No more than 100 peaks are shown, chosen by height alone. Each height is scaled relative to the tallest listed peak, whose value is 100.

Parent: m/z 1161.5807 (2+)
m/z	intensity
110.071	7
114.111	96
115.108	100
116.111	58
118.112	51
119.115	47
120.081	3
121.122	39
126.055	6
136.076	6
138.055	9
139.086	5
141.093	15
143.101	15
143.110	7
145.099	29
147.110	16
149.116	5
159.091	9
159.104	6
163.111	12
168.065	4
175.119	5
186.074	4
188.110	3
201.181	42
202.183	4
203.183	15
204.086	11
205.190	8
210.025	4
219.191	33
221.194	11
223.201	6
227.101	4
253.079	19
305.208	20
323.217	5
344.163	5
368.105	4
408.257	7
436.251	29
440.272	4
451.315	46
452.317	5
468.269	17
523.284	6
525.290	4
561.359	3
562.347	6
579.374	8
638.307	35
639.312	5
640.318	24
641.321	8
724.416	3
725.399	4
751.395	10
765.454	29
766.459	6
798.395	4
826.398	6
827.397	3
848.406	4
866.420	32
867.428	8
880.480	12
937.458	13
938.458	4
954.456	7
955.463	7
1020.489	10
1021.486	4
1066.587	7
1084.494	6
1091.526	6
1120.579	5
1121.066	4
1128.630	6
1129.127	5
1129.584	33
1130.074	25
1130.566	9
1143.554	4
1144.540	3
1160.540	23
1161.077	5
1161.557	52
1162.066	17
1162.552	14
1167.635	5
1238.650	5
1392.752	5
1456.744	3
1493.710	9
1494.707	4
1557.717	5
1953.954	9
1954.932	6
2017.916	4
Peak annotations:
451.32	y1+ +K[iTRAQ8plex]
579.37	y2+ +Q
765.45	y3+ +W
880.48	y4+ +D
1066.59	y6+ +SV
1167.64	y7+ +T
1238.65	y8+ +A
1456.74	y10+ +AM[Oxidation]
436.25	b1+ +[iTRAQ8plex]-M
523.28	b2+ +S
638.31	b3+ +D
751.40	b4+ +L
866.42	b5+ +D
937.46	b6+ +A
1084.49	b7+ +M[Oxidation]
1557.72	b12+
562.35	y2-NH3+
848.41	b5-H2O+
1020.49	b7-CH4SO+
1091.53	b8-CH4SO+
1493.71	b12-CH4SO+
408.26	a1+
1129.58	p-CH4SO++
159.09	imm(W)
114.11	reporter
115.11	reporter
116.11	reporter
118.11	reporter
119.12	reporter
121.12	reporter
452.32	y1+ iso1
639.31	b3+ iso1
766.46	y3+ iso1
867.43	b5+ iso1
938.46	b6+ iso1
1021.49	b7-CH4SO+ iso1
1494.71	b12-CH4SO+ iso1
Possible peptides:
1. [iTRAQ8plex]-MSDLDAM[Oxidation]ATSVDWQK[iTRAQ8plex] 99%
Monoisotopic mass: 2321.1493 Da; Precursor mass error: -1.1 ppm; Matched intensity: 55%; Cleavages seen: 13 of 14; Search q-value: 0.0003; Observed mass: 2321.147 Da; Residues whose order the peaks leave open: S10-V11

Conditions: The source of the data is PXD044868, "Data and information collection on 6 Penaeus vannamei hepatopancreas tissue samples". Sample origin: Penaeus vannamei. Shrimp (Penaeus vannamei) were injected with dsRNA against interferon regulatory factor (PvIRF) or control EGFP dsRNA, then infected with white spot syndrome virus 12 h later. Hepatopancreas was collected 12 h after infection, pooled into three subgroups per group, and profiled by iTRAQ quantitative proteomics. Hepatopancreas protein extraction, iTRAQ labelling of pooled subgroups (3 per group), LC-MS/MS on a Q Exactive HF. Experimental condition: material: hepatopancreas; treatment: white spot syndrome virus infection; time: 12 h post infection. enzyme=trypsin. Instrument = Q Exactive HF.